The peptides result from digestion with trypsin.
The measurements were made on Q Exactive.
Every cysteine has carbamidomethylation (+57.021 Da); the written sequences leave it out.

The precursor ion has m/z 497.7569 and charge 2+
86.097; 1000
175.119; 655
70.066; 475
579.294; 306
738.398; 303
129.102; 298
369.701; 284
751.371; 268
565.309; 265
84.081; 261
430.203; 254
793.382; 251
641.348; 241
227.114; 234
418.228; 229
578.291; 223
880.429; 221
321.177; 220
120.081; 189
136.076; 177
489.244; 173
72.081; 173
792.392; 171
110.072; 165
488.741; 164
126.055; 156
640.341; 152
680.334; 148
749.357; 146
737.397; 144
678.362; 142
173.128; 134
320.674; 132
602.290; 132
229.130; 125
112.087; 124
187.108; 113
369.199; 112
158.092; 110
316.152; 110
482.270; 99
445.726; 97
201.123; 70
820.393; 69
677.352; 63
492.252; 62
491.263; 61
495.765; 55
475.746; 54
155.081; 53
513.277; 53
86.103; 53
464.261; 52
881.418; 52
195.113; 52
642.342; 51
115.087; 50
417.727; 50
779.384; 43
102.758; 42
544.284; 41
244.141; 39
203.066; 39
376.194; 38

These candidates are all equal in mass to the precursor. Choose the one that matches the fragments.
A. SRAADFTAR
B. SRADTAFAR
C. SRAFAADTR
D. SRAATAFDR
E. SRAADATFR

Answer: B (SRADTAFAR). Matching the b and y ions to the spectrum gives 7 for A, 11 for B, 6 for C, 6 for D and 6 for E.

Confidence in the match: near certain, 99%
Matched peaks:
* 175.119 = y1
* 464.261 = y4
* 565.309 = y5
* 680.334 = y6
* 751.371 = y7
* 376.194 = y7^2
* 244.141 = b2
* 430.203 = b4
* 602.290 = b6
* 749.357 = b7
* 820.393 = b8
* 158.092 = y1-NH3
* 229.130 = y2-NH3
* 445.726 = y8-NH3^2
* 227.114 = b2-NH3
* 489.244 = parent-NH3^2
* 112.087 = R-NH3 immonium
* 120.081 = F immonium